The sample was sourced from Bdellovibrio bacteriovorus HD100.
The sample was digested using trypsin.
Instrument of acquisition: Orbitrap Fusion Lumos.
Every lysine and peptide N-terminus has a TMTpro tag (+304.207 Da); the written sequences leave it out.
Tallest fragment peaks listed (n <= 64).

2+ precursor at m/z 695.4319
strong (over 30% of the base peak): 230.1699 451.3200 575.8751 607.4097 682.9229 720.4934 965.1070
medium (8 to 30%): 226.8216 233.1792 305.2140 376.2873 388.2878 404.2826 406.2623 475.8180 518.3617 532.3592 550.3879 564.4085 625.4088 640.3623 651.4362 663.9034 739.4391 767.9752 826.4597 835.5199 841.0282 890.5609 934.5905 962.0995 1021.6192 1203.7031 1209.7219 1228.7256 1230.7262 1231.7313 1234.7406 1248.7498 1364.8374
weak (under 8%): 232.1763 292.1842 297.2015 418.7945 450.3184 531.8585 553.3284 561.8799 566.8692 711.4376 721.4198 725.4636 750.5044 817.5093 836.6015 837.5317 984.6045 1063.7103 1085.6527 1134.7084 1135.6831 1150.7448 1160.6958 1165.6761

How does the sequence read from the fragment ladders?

The uncharged mass of the precursor at m/z 695.4319 (2+) is 1388.849 Da.

y series read C-terminus first; origin at water plus a proton (19.018):
y1 451.3200: +432.3022 = K(+304.21)
y2 564.4085: +113.0885 = L/I
y3 651.4362: +87.0277 = S
y4 750.5044: +99.0682 = V
y5 837.5317: +87.0273 = S
y6 984.6045: +147.0728 = F
Subtracting the last y ion from MH+: 405.25 = T with the terminal +304.21

b series | from N-terminus | start H+ (1.007):
b1 406.2623: +405.2550 = T with the terminal +304.21
b2 553.3284: +147.0661 = F
b3 640.3623: +87.0339 = S
b? 826.4597: +186.0974 = a gap that could be W, or S + V
Taking water and the last b ion from MH+ leaves 545.39 = a gap that could be K(+304.21) + L/I

The matched peptide is TFSVSLK, calculated mass 1388.852 Da. Telling L from I takes more than these masses.

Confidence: very high, 99%
Interpreted peaks: y1 = 451.3200, y2 = 564.4085, y3 = 651.4362, y4 = 750.5044, y5 = 837.5317, y6 = 984.6045, b1 = 406.2623, b2 = 553.3284, b3 = 640.3623, b5 = 826.4597, b4-H2O = 721.4198, cleaved tag = 305.2140
Probably co-isolated: VKGGLSVDIGVK, 3+, precursor 695.45. Ions: y2 = 550.3879, y3 = 607.4097, y4 = 720.4934, y5 = 835.5199, y6 = 934.5905, y7 = 1021.6192, b5 = 1063.7103, y8 = 1134.7084, b6 = 1150.7448, y10 = 1248.7498, b8 = 1364.8374